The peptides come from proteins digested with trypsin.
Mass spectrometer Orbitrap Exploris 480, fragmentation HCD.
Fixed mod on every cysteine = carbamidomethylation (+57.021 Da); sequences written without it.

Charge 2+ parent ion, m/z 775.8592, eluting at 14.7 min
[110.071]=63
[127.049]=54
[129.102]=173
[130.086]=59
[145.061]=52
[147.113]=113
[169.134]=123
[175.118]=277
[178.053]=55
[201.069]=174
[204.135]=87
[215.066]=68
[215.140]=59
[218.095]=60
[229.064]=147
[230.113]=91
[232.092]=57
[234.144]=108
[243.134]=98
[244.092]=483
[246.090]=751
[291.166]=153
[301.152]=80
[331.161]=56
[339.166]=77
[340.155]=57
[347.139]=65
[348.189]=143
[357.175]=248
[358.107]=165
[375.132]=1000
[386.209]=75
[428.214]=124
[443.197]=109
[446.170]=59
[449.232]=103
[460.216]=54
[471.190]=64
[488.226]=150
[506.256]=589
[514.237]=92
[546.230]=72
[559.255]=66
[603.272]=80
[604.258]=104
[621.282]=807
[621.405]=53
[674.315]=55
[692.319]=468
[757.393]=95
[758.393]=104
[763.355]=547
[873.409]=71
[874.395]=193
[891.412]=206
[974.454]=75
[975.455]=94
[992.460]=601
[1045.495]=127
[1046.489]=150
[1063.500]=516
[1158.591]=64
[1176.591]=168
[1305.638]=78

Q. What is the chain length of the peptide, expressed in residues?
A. Its length is 15 residues.

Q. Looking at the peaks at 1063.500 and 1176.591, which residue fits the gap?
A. With a residue mass of 113.084, leucine or isoleucine (L/I) matches the gap of 113.091.

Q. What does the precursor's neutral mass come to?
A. 1549.704 Da, calculated as (m/z − 1.00728) × 2.

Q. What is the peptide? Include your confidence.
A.
1) MNELATQAAN[+0.9840]GTNSK (near certain, 99%)

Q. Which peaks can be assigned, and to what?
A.
b3: 375.132
y6: 621.282
b2: 246.090
y10: 992.460
y5: 506.256
y8: 763.355
y11: 1063.500
int NE: 244.092
y7: 692.319
int NEL: 357.175
y9: 891.412
y9-NH3: 874.395
y1-H2O: 129.102
y12: 1176.591
b3-NH3: 358.107
b4: 488.226
y11-NH3: 1046.489
b2-NH3: 229.064
y3: 348.189
y11-H2O: 1045.495
int NELA: 428.214
y1: 147.113
y2: 234.144
y6-NH3: 604.258
y4: 449.232
int EL: 243.134
int TQ: 230.113
int ATQ: 301.152
y6-H2O: 603.272
y13: 1305.638
int NEL-H2O: 339.166
y10-H2O: 974.454
y9-H2O: 873.409
b5: 559.255
a3: 347.139
b4-NH3: 471.190
y12-H2O: 1158.591
a2: 218.095
int EL-CO: 215.140
y1-NH3: 130.086
y3-NH3: 331.161
y7-H2O: 674.315

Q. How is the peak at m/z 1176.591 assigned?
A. For m/z 1176.591, the assignment is y12: the last 12 residues (LATQAANGTNSK), charge 1+.

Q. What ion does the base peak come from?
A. The identity of the m/z 375.132 peak is b3: the first 3 residues (MNE), charge 1+.

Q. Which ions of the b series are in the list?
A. b2, b3, b4 and b5.